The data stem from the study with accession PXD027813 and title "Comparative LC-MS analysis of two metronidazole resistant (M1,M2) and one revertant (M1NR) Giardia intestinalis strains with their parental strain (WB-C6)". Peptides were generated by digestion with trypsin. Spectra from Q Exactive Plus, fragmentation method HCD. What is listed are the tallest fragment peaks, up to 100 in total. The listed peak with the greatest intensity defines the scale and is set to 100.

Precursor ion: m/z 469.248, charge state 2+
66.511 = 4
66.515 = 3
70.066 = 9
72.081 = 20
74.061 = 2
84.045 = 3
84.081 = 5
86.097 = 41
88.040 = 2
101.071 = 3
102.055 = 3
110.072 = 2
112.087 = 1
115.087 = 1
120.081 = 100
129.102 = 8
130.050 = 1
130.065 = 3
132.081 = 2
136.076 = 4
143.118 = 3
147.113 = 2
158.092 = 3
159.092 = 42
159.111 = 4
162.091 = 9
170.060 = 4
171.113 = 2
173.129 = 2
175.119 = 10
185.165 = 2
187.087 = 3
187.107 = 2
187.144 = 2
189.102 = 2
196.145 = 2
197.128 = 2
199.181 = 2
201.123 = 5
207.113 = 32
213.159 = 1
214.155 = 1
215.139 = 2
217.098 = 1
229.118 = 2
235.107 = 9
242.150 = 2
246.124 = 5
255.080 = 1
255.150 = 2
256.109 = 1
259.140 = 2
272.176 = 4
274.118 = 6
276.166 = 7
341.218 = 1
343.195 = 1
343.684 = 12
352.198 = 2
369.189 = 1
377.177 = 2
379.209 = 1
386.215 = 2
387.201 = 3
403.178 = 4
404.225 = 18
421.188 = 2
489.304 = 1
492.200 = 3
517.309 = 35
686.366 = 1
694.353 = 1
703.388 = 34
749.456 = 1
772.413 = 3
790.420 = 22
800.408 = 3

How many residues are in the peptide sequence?
Number of residues: 7.

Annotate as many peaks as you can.
175.119 → y1
276.166 → y2
404.225 → y3
517.309 → y4
703.388 → y5
352.198 → y5++
790.420 → y6
235.107 → b2
421.188 → b3
158.092 → y1-NH3
259.140 → y2-NH3
386.215 → y3-H2O
387.201 → y3-NH3
686.366 → y5-NH3
343.195 → y5-H2O++
343.684 → y5-NH3++
772.413 → y6-H2O
217.098 → b2-H2O
403.178 → b3-H2O
207.113 → a2
214.155 → int LQ-CO
242.150 → int LQ
246.124 → int SW-CO
256.109 → int SW-H2O
274.118 → int SW
74.061 → Imm-T
84.045 → Imm-Q-NH3
86.097 → Imm-L/I
101.071 → Imm-Q
112.087 → Imm-R-NH3
120.081 → Imm-F
159.092 → Imm-W

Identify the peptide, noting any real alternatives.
{"FSWLQTR": 0.99}